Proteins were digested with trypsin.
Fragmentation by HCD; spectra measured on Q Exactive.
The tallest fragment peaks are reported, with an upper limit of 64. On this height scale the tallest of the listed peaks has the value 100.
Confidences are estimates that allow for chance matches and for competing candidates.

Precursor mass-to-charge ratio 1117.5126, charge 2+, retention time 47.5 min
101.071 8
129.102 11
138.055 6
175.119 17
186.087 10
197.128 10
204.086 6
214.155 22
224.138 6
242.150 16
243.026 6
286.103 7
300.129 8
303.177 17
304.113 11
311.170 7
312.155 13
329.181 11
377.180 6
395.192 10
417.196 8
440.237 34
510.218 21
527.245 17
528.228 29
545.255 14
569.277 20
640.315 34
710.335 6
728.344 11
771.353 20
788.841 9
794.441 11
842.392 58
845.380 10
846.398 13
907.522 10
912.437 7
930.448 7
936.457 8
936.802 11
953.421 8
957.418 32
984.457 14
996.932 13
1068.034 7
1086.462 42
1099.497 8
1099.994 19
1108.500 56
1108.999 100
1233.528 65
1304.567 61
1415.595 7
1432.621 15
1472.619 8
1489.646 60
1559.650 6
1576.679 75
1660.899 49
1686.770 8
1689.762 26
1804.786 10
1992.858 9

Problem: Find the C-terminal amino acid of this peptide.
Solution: Arginine [R].

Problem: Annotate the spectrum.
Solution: a1 101.071; y1 175.119; internal GQ 186.087; a2 214.155; b2-18 224.138; b2 242.150; internal STD-18 286.103; y2 303.177; internal STD 304.113; b3-18 311.170; b3-17 312.155; b3 329.181; internal LSTD 417.196; y3 440.237; b5-18 527.245; b5-17 528.228; b5 545.255; y4 569.277; y5 640.315; b7-17 728.344; y6 771.353; y14^2+ 788.841; y7 842.392; y15^2+ 845.380; b9-18 912.437; b9 930.448; y17^2+ 953.421; y8 957.418; b10-17 984.457; y18^2+ 996.932; y9 1086.462; parent-18^2+ 1108.500; parent-17^2+ 1108.999; y10 1233.528; y11 1304.567; y12-17 1415.595; y12 1432.621; y13-17 1472.619; y13 1489.646; y14-17 1559.650; y14 1576.679; y15 1689.762; y16 1804.786; y18 1992.858

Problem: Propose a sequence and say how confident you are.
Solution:
#1 QLSTDLSGQAFEDAMAEHQR | confident, 99%

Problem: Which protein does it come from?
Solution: Myomesin-3 (MYOM3, Q5VTT5), residues 1303 to 1322.